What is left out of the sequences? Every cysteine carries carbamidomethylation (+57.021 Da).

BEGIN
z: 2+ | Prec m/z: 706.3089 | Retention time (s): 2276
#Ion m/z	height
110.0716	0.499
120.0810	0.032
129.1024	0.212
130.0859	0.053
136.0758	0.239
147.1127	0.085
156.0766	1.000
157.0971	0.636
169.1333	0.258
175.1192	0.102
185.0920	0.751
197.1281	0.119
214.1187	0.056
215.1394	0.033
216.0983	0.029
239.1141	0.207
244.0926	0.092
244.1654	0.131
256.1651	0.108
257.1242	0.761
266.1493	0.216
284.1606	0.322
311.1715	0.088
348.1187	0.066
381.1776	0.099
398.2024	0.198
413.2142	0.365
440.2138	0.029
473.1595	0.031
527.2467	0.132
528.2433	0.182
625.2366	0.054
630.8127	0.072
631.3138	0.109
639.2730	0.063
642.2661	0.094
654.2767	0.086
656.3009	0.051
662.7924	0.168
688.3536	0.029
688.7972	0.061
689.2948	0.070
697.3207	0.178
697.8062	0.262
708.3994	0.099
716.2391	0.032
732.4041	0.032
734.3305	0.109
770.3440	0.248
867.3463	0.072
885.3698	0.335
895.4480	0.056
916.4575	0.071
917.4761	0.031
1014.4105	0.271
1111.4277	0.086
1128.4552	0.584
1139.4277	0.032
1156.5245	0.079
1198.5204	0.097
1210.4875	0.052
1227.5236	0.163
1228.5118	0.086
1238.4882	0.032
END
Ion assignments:
ion	m/z
y1 +H	156.08
y2 +T	257.12
y4 +GV	413.21
y5 +D	528.24
y6 +Q	656.30
y7 +N	770.34
y8 +D	885.37
y9 +E	1014.41
y10 +N	1128.46
y11 +V	1227.52
y12++ +P	662.79
b2 +SP	185.09
b3 +V	284.16
b4 +N	398.20
b5 +E	527.25
y2-H2O	239.11
y6-NH3	639.27
y10-NH3	1111.43
y11-NH3	1210.49
y12-NH3++	654.28
b3-H2O	266.15
b4-NH3	381.18
b8-NH3	867.35
a2	157.10
a3	256.17
internal PV-CO	169.13
internal PV	197.13
internal VN	214.12
internal NE-CO	216.10
internal NE	244.09
internal PVN	311.17
internal PVNE	440.21
internal NEDN	473.16
immonium H	110.07
Best match: SPVNEDNQDGVTH 99%
Bond coverage: 11 of 12
Protein's organism: Homo sapiens
Measured neutral mass: 1410.603 Da
Order not shown by the fragments: G10-V11

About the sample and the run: Source species: Homo sapiens. Sample conditions: material: peripheral blood mononuclear cell nuclear extract; treatment: none (nuclear proteome); extract: nuclear extract, FASP digest; method: label-free, UPS2 spike-in. Precursor fragmentation: HCD.